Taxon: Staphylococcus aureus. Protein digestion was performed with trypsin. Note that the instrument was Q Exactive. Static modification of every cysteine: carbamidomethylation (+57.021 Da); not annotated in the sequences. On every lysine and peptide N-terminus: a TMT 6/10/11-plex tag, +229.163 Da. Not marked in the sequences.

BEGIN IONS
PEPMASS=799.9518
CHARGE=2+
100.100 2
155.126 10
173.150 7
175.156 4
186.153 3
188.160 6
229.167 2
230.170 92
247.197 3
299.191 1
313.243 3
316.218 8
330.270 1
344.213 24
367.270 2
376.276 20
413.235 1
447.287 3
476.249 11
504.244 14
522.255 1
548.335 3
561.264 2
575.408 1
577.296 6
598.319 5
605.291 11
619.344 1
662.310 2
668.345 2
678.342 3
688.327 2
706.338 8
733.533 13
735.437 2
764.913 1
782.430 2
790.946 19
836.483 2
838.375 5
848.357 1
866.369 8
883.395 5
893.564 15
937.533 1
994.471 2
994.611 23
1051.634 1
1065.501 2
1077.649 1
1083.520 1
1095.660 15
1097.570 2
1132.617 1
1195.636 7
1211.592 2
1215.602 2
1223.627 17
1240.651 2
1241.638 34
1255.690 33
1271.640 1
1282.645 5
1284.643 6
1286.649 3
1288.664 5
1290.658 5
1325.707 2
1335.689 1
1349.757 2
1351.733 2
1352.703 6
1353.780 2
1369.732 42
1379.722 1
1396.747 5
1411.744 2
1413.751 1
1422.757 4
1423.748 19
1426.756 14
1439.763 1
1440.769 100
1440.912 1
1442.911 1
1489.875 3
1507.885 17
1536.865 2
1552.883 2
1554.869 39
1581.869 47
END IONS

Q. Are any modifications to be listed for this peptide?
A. No, none to report.

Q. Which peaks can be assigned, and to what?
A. 230.170 cleaved tag; 316.218 a1; 344.213 b1; 376.276 y1; 476.249 a2; 504.244 b2; 548.335 y5++; 577.296 a3; 605.291 b3; 619.344 y6-H2O++; 678.342 a4; 688.327 b4-H2O; 706.338 b4; 733.533 y2; 790.946 precursor-H2O++; 838.375 a5; 848.357 b5-H2O; 866.369 b5; 893.564 y3; 994.611 y4; 1077.649 y5-H2O; 1095.660 y5; 1195.636 a6; 1223.627 b6; 1255.690 y6

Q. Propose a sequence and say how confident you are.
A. NCTTCKK
ID confidence: very high, 99%
Next best: -

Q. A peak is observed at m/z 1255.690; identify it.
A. The ion y6 gives the peak at m/z 1255.690; it corresponds to the last 6 residues (CTTCKK), charge 1+.

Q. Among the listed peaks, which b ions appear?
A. b1, b2, b3, b4, b5 and b6.

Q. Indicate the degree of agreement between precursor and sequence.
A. That is an error of +0.1 ppm, since the calculated m/z is 799.9517.

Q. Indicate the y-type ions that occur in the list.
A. y1, y2, y3, y4, y5 and y6.